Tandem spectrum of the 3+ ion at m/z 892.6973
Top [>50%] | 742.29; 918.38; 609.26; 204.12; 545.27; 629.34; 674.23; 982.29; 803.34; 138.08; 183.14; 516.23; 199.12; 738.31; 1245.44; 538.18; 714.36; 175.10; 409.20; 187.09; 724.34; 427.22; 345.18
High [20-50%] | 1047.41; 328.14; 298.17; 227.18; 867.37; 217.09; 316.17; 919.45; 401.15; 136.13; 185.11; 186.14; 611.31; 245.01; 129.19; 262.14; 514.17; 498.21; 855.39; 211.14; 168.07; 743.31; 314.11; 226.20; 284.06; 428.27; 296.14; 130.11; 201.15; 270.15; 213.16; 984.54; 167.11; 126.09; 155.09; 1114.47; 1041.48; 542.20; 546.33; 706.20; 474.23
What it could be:
1. LPSESDLLEGEVT(+79.97)DEDEEAEM(+15.99)SR: 99%
Modifications: phosphorylation on T13 and oxidation on M21; Chemical formula: C104H167N26O52PS; Precursor mass error: +0.7 ppm; Matched intensity: 36%; From protein: Inactive phospholipase C-like protein 1 (Plcl1, Q3USB7); Location: 545-567; Observed mass: 2675.070 Da; Order not fixed by the main ion series: L1-P2, E11-E15
Fragment matches: y1 (175.10), y2 (262.14), y3 (409.20), y4 (538.18), y5 (609.26), y6 (738.31), y7 (867.37), y8 (982.29), b2 (211.14), b3 (298.17), b4 (427.22), b5 (514.17), b6 (629.34), b7 (742.29), b8 (855.39), b9 (984.54), b10 (1041.48), b6-H2O (611.31), a2 (183.14), a3 (270.15), b7 iso1 (743.31)

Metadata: This one is from Mus musculus. Acquisition instrument: Orbitrap Fusion Lumos. The fragment scans are low resolution (about ±0.5 m/z).